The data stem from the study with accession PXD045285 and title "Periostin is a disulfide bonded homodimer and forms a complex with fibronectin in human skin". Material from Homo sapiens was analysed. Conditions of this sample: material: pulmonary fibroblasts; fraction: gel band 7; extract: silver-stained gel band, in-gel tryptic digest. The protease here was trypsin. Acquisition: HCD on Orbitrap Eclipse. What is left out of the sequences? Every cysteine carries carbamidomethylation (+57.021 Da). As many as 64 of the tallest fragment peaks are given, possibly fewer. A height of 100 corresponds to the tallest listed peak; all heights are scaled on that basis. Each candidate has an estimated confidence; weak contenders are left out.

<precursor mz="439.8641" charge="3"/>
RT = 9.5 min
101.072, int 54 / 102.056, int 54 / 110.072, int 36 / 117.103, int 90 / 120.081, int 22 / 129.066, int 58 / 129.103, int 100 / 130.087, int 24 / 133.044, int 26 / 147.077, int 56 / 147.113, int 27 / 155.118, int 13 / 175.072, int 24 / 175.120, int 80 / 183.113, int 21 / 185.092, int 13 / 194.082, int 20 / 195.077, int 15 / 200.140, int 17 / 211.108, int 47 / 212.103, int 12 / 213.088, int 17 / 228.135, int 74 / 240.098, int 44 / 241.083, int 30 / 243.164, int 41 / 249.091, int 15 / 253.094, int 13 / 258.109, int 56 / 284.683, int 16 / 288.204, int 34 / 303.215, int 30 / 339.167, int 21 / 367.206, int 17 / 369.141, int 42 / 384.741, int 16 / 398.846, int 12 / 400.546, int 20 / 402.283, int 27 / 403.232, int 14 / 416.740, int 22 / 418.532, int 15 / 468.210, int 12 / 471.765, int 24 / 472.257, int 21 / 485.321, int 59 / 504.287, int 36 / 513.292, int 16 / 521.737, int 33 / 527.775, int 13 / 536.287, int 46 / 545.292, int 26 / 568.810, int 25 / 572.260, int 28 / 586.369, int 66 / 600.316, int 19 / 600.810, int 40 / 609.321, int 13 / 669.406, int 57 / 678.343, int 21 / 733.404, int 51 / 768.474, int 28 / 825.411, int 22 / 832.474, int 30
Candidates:
#1 SSTGCFSNKSDK, 90%
Molecular formula: C52H84N16O22S; Cleavages seen: 5 of 11; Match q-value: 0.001; Protein match: Plakophilin-1 (PKP1, Q13835); Residues: 509-520; Neutral mass: 1316.570 Da; Residues the ladder does not order: G4-C5, S7-D11
Identified fragments:
101.072, int 54 <none> / 102.056, int 54 <none> / 110.072, int 36 <none> / 117.103, int 90 <none> / 120.081, int 22 <imm(F)> / 129.066, int 58 <none> / 129.103, int 100 <y1-H2O> / 130.087, int 24 <y1-NH3> / 133.044, int 26 <imm(C(cam))> / 147.077, int 56 <a2> / 147.113, int 27 <y1> / 155.118, int 13 <none> / 175.072, int 24 <b2> / 175.120, int 80 <none> / 183.113, int 21 <none> / 185.092, int 13 <none> / 194.082, int 20 <none> / 195.077, int 15 <none> / 200.140, int 17 <none> / 211.108, int 47 <none> / 212.103, int 12 <none> / 213.088, int 17 <none> / 228.135, int 74 <none> / 240.098, int 44 <none> / 241.083, int 30 <none> / 243.164, int 41 <none> / 249.091, int 15 <none> / 253.094, int 13 <none> / 258.109, int 56 <b3-H2O> / 284.683, int 16 <none> / 288.204, int 34 <none> / 303.215, int 30 <none> / 339.167, int 21 <none> / 367.206, int 17 <none> / 369.141, int 42 <none> / 384.741, int 16 <none> / 398.846, int 12 <none> / 400.546, int 20 <none> / 402.283, int 27 <none> / 403.232, int 14 <none> / 416.740, int 22 <none> / 418.532, int 15 <none> / 468.210, int 12 <none> / 471.765, int 24 <none> / 472.257, int 21 <none> / 485.321, int 59 <none> / 504.287, int 36 <none> / 513.292, int 16 <none> / 521.737, int 33 <y9^2+> / 527.775, int 13 <none> / 536.287, int 46 <none> / 545.292, int 26 <none> / 568.810, int 25 <none> / 572.260, int 28 <y10^2+> / 586.369, int 66 <none> / 600.316, int 19 <none> / 600.810, int 40 <none> / 609.321, int 13 <none> / 669.406, int 57 <none> / 678.343, int 21 <y6> / 733.404, int 51 <none> / 768.474, int 28 <none> / 825.411, int 22 <y7> / 832.474, int 30 <none>